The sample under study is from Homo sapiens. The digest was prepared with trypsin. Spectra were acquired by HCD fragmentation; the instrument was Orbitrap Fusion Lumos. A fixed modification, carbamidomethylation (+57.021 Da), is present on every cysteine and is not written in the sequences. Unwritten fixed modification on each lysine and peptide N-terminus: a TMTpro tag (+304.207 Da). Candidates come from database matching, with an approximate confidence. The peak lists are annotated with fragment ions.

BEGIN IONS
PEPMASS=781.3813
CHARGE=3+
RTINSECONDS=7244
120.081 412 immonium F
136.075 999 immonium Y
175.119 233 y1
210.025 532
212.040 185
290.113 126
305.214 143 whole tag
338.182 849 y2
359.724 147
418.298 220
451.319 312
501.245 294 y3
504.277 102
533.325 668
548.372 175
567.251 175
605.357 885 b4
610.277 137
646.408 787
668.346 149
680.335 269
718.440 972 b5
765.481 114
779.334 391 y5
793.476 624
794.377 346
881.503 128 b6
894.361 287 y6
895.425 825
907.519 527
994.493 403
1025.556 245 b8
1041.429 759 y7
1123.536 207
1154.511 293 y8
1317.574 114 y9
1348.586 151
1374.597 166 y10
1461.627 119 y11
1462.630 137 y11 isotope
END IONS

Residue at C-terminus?
R = arginine.

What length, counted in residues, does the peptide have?
Peptide length = 17 residues.

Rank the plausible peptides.
AASAIYSGYIFDYDYYR (99%)

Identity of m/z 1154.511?
The ion observed at m/z 1154.511 is y8. It represents the last 8 residues (IFDYDYYR), charge 1+.